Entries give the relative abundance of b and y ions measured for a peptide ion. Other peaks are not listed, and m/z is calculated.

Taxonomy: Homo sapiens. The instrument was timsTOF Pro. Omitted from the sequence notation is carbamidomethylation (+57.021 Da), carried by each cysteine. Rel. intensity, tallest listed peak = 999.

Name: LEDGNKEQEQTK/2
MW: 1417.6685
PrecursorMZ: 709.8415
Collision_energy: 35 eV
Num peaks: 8
243.134 999 b(2)
633.320 333 y(5)
657.320 555 b(6)
762.363 493 y(6)
786.363 456 b(7)
1061.522 271 y(9)
1176.549 123 y(10)
1272.570 333 b(11)

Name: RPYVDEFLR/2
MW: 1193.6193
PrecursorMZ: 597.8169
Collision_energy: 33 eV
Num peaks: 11
417.224 467 b(3)
435.271 402 y(3)
564.314 999 y(4)
631.320 999 b(5)
679.341 869 y(5)
760.362 271 b(6)
778.409 923 y(6)
907.431 662 b(7)
941.473 282 y(7)
1020.515 109 b(8)
1038.526 532 y(8)

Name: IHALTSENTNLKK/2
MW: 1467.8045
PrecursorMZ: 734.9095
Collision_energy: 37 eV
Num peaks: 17
251.150 999 b(2)
275.208 666 y(2)
322.187 284 b(3)
388.292 962 y(3)
435.271 950 b(4)
502.335 308 y(4)
536.319 481 b(5)
603.382 123 y(5)
717.425 679 y(6)
752.394 123 b(7)
846.468 506 y(7)
933.500 691 y(8)
1034.548 888 y(9)
1081.527 271 b(10)
1147.632 407 y(10)
1194.611 506 b(11)
1218.669 308 y(11)

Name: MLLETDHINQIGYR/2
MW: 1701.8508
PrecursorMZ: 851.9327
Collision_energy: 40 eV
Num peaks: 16
245.132 459 b(2)
338.182 310 y(2)
358.216 746 b(3)
395.204 999 y(3)
487.258 517 b(4)
508.288 643 y(4)
588.306 632 b(5)
636.346 562 y(5)
703.333 126 b(6)
750.389 310 y(6)
840.392 425 b(7)
863.473 781 y(7)
1000.532 459 y(8)
1115.559 230 y(9)
1216.607 930 y(10)
1345.650 115 y(11)

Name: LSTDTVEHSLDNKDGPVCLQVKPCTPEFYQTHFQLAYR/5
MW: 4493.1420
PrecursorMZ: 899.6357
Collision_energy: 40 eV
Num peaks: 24
338.182 710 y(2)
409.219 674 y(3)
417.198 638 b(4)
518.246 541 b(5)
650.362 626 y(5)
746.357 409 b(7)
778.365 638 b(14)^2+
797.430 120 y(6)
801.889 349 y(12)^2+
806.876 662 b(15)^2+
850.415 566 y(13)^2+
855.402 674 b(16)^2+
883.416 277 b(8)
900.939 999 y(14)^2+
934.489 132 y(7)
970.448 674 b(9)
984.952 301 b(18)^2+
1029.481 361 y(16)^2+
1035.537 662 y(8)
1083.532 445 b(10)
1093.528 602 y(17)^2+
1155.057 746 b(21)^2+
1163.596 289 y(9)
1393.183 746 y(22)^2+

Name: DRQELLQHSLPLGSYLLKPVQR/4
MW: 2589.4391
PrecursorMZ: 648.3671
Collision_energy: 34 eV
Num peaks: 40
303.178 82 y(2)
314.200 95 y(5)^2+
400.194 113 b(3)
402.246 141 y(3)
442.235 128 b(7)^2+
499.299 999 y(4)
508.816 90 y(8)^2+
510.765 170 b(8)^2+
529.237 407 b(4)
554.281 491 b(9)^2+
580.843 122 y(10)^2+
610.823 336 b(10)^2+
627.394 178 y(5)
637.385 118 y(11)^2+
642.321 187 b(5)
659.349 115 b(11)^2+
685.911 193 y(12)^2+
715.891 162 b(12)^2+
740.478 260 y(6)
742.453 99 y(13)^2+
744.402 84 b(13)^2+
755.405 208 b(6)
785.969 86 y(14)^2+
787.918 153 b(14)^2+
853.562 149 y(7)
854.499 95 y(15)^2+
869.450 107 b(15)^2+
883.463 172 b(7)
925.992 99 b(16)^2+
975.070 84 y(17)^2+
982.534 69 b(17)^2+
1016.625 57 y(8)
1020.522 73 b(8)
1046.581 97 b(18)^2+
1103.657 40 y(9)
1107.554 117 b(9)
1160.679 92 y(10)
1220.638 50 b(10)
1273.763 84 y(11)
1370.815 71 y(12)

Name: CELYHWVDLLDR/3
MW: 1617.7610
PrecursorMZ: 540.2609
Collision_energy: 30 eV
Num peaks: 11
403.165 88 b(3)
403.230 419 y(3)
494.721 367 b(7)^2+
516.314 543 y(4)
527.277 999 y(8)^2+
566.228 294 b(4)
608.809 294 y(9)^2+
631.341 154 y(5)
703.287 169 b(5)
730.409 147 y(6)
916.489 184 y(7)

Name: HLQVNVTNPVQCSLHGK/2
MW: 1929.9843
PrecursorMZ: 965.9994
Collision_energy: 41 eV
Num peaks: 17
204.134 555 y(2)
251.150 599 b(2)
341.193 555 y(3)
379.209 699 b(3)
478.277 655 b(4)
541.309 488 y(5)
592.320 278 b(5)
691.389 999 b(6)
701.340 500 y(6)
792.436 333 b(7)
829.398 821 y(7)
906.479 311 b(8)
1025.520 533 y(9)
1102.600 266 b(10)
1230.659 111 b(11)
1240.610 477 y(11)
1453.722 377 y(13)

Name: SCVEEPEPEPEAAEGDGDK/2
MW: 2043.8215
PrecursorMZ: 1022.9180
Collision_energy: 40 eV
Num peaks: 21
248.070 278 b(2)
319.161 239 y(3)
347.138 259 b(3)
434.188 204 y(4)
476.181 651 b(4)
491.210 318 y(5)
605.224 999 b(5)
620.252 104 y(6)
691.289 263 y(7)
702.276 288 b(6)
762.326 174 y(8)
831.319 353 b(7)
891.369 119 y(9)
988.422 189 y(10)
1057.414 119 b(9)
1214.517 144 y(12)
1283.510 99 b(11)
1343.560 239 y(13)
1440.613 154 y(14)
1554.626 50 b(14)
1569.655 50 y(15)

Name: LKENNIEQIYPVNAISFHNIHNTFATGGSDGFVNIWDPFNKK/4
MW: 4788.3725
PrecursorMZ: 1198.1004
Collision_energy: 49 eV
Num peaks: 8
371.229 799 b(3)
599.315 414 b(5)
633.372 999 y(5)
712.399 785 b(6)
732.885 757 y(12)^2+
934.478 342 y(7)
1161.605 285 y(9)
1226.588 500 y(22)^2+

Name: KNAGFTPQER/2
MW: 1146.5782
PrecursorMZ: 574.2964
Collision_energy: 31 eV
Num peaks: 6
529.273 560 y(4)
630.321 999 y(5)
777.389 802 y(6)
834.410 469 y(7)
905.448 666 y(8)
1019.490 151 y(9)

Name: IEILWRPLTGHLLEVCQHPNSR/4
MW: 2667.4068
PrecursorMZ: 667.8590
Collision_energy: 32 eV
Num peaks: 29
243.134 329 b(2)
356.218 233 b(3)
369.686 269 y(6)^2+
376.194 203 y(3)
449.701 557 y(7)^2+
473.247 999 y(4)
499.235 395 y(8)^2+
563.757 395 y(9)^2+
610.306 257 y(5)
620.299 389 y(10)^2+
655.381 287 b(5)
658.877 682 b(11)^2+
676.841 341 y(11)^2+
715.419 628 b(12)^2+
738.364 144 y(6)
771.961 251 b(13)^2+
773.881 401 y(13)^2+
811.482 251 b(6)
836.483 347 b(14)^2+
898.395 413 y(7)
908.535 281 b(7)
929.473 60 y(16)^2+
997.463 168 y(8)
1021.619 60 b(8)
1030.062 120 b(17)^2+
1100.563 132 y(18)^2+
1126.506 66 y(9)
1179.688 287 b(10)
1239.590 317 y(10)

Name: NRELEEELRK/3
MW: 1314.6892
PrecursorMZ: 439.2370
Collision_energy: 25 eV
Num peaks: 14
271.151 92 b(2)
303.214 333 y(2)
400.194 717 b(3)
402.217 64 y(6)^2+
416.298 443 y(3)
513.278 989 b(4)
545.341 466 y(4)
585.299 133 b(9)^2+
601.330 159 y(9)^2+
642.321 410 b(5)
674.383 999 y(5)
771.363 192 b(6)
803.426 184 y(6)
900.406 59 b(7)

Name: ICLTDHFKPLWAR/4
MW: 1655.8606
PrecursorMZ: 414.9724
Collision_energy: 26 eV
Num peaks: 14
246.156 285 y(2)
274.122 119 b(2)
432.235 281 y(3)
459.271 95 y(7)^2+
508.255 206 b(8)^2+
527.801 238 y(8)^2+
545.319 408 y(4)
585.314 174 y(9)^2+
635.838 468 y(10)^2+
642.372 999 y(5)
692.380 95 y(11)^2+
770.467 337 y(6)
917.536 325 y(7)
1015.503 202 b(8)